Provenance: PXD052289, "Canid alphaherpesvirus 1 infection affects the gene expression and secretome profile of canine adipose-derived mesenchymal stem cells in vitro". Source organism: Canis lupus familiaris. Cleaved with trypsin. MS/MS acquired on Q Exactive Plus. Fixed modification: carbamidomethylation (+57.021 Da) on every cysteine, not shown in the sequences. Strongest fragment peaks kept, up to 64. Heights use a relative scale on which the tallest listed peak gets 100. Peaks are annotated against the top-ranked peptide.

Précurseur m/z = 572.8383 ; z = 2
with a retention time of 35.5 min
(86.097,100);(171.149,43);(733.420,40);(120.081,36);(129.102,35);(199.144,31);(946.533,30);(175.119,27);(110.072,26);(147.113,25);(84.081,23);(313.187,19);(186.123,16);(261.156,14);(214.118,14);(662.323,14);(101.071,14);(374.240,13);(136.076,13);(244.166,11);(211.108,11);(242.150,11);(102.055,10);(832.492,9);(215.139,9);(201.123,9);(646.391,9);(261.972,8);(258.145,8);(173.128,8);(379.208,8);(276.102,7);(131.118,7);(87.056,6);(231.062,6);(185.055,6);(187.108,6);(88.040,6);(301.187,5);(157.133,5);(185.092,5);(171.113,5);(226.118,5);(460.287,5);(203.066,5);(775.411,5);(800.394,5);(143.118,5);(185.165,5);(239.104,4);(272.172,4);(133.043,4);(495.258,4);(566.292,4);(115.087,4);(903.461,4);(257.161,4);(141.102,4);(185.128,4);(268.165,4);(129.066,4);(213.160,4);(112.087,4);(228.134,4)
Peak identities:
175.119 → y1
460.287 → y4
646.391 → y6
733.420 → y7
832.492 → y8
946.533 → y9
199.144 → b2
313.187 → b3
257.161 → y2-NH3
171.149 → a2
87.056 → imm N
112.087 → imm R-NH3
Candidates, best first:
- VVNVSSVVSVR, 0.99
Chemical formula: C49H89N15O16 | Calculated mass: 1143.6612 Da | Backbone bonds with an ion: 6 of 10 | Precursor neutral mass: 1143.662 Da